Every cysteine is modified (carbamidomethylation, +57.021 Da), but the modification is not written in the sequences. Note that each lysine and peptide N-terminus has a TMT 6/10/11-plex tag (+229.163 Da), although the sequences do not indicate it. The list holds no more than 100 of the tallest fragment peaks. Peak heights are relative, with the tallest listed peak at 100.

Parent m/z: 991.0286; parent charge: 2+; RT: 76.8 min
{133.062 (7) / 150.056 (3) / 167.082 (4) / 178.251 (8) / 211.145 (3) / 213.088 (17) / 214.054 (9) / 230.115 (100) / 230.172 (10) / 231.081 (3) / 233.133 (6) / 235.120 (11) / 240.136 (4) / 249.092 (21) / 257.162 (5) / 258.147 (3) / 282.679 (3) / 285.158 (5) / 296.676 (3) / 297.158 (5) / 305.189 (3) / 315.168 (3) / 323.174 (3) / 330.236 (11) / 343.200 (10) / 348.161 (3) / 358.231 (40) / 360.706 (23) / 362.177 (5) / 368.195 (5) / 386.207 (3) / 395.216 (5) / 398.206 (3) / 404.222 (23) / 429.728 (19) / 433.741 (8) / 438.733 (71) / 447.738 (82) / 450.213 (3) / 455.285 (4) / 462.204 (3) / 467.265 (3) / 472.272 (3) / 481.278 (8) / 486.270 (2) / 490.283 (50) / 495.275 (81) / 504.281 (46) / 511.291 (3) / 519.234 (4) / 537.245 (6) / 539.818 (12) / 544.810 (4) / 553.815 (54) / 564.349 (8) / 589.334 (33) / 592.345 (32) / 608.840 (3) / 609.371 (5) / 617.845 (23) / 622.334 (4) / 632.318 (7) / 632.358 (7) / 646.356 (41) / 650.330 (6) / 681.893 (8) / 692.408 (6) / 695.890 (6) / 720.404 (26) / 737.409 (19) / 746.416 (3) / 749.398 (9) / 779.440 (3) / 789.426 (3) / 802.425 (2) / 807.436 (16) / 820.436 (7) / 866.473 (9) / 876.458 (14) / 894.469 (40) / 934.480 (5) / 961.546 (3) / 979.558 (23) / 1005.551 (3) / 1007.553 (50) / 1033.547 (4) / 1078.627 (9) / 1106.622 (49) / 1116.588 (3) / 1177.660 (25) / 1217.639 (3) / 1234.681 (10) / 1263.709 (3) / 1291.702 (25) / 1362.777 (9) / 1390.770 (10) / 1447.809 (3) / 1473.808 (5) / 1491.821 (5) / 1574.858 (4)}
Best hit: QPHQSSIVAGGVTM[+15.9949]LPN
Est. probability: 0.99
Other candidates: none
Theoretical neutral mass: 1980.0302 Da
Mass error: +6.3 ppm
Explained intensity: 58%
Bond coverage: 16 of 16
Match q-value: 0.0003
Source protein: Hydrogen:quinone oxidoreductase (Dhaf_2742, B8FWF6)
Protein positions: 195-211
Neutral mass: 1980.043 Da
Cleavage: one end was not made by the enzyme
Stretches of unproven order: none
Assignments: 133.062 (y1 +N) | 230.115 (y2 +P) | 343.200 (y3 +L) | 358.231 (b1 +Q) | 455.285 (b2 +P) | 592.345 (b3 +H) | 720.404 (b4 +Q) | 807.436 (b5 +S) | 894.469 (b6 +S) | 1007.553 (b7 +I) | 1106.622 (b8 +V) | 553.815 (b8^2+) | 1177.660 (b9 +A) | 589.334 (b9^2+) | 1234.681 (b10 +G) | 617.845 (b10^2+) | 1291.702 (b11 +G) | 646.356 (b11^2+) | 1390.770 (b12 +V) | 695.890 (b12^2+) | 1491.821 (b13 +T) | 746.416 (b13^2+) | 213.088 (y2-NH3) | 789.426 (b5-H2O) | 544.810 (b8-H2O^2+) | 608.840 (b10-H2O^2+) | 1473.808 (b13-H2O) | 737.409 (b13-H2O^2+) | 1574.858 (b14-CH4SO) | 330.236 (a1) | 564.349 (a3) | 692.408 (a4) | 779.440 (a5) | 866.473 (a6) | 979.558 (a7) | 1078.627 (a8) | 1263.709 (a11) | 1362.777 (a12) | 211.145 (int. LP) | 231.081 (int. TM[+15.9949]-H2O) | 235.120 (int. PH) | 240.136 (int. GVT-H2O) | 249.092 (int. TM[+15.9949]) | 258.147 (int. GVT) | 285.158 (int. VAGG) | 315.168 (int. GGVT) | 348.161 (int. VTM[+15.9949]) | 362.177 (int. TM[+15.9949]L) | 450.213 (int. PHQS) | 537.245 (int. PHQSS) | 650.330 (int. PHQSSI) | 230.172 (intact tag)

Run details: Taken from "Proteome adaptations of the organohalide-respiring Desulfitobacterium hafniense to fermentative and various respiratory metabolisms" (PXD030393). The sample was taken from Desulfitobacterium hafniense DCB-2. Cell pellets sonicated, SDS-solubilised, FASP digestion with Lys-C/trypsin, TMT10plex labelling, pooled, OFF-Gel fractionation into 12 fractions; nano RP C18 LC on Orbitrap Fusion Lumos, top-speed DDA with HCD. Recorded for this sample: strain: DCB-2; material: cells; extract: OFF-Gel peptide fraction; fraction: 09. The peptides come from proteins digested with trypsin. Instrument: Orbitrap Fusion Lumos, HCD.